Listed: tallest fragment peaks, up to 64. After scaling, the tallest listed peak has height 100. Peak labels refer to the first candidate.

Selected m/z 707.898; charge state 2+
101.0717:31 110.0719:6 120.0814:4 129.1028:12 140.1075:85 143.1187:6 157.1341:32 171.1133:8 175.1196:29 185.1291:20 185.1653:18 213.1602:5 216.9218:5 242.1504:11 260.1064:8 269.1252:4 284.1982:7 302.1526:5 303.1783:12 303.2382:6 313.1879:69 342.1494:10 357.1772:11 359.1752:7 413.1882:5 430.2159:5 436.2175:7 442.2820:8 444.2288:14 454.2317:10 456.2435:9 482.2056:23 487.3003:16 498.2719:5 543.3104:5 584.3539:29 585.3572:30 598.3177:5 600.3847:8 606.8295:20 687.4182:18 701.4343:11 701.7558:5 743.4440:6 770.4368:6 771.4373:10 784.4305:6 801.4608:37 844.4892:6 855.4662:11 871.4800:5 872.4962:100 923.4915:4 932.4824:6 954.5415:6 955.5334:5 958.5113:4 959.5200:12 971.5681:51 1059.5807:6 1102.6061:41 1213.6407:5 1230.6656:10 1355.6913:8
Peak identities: y1 +R = 175.1196, y2 +Q = 303.1783, y3 +K[Propionyl] = 487.3003, y4 +L = 600.3847, y5 +S = 687.4182, y6 +N = 801.4608, y7 +A = 872.4962, y8 +V = 971.5681, y9 +M = 1102.6061, y10 +Q = 1230.6656, b2 +AI = 185.1291, b3 +Q = 313.1879, b4 +M = 444.2288, y6-NH3 = 784.4305, y7-NH3 = 855.4662, y8-NH3 = 954.5415, y10-NH3 = 1213.6407, y10-H2O++ = 606.8295, a2 = 157.1341, internal VA-CO = 143.1187, internal VA = 171.1133, internal IQ = 242.1504, internal QM = 260.1064, internal MVA = 302.1526, internal QMV = 359.1752, internal QMVA = 430.2159, imm. Q = 101.0717
Peptide call: AIQMVANSLK[Propionyl]QR 90%
PTMs: propionylation on K10 | Elemental formula: C60H107N19O18S | Calculated monoisotopic mass: 1413.7762 Da | Matched intensity: 59% | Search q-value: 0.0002 | Source protein: RAC-beta serine/threonine-protein kinase (AKT2, P31751) | Position in protein: 102-113 | Taxon: Homo sapiens | Neutral mass: 1413.781 Da

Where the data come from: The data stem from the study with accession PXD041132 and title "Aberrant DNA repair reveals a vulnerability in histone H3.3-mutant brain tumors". Organism(s): Homo sapiens. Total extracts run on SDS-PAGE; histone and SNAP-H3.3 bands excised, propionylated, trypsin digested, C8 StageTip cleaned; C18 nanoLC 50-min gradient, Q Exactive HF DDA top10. Recorded for this sample: strain: U2OS; material: cells (histone gel bands from total extract). Digested with trypsin. The instrument in this experiment was Q Exactive HF; ions were fragmented by HCD.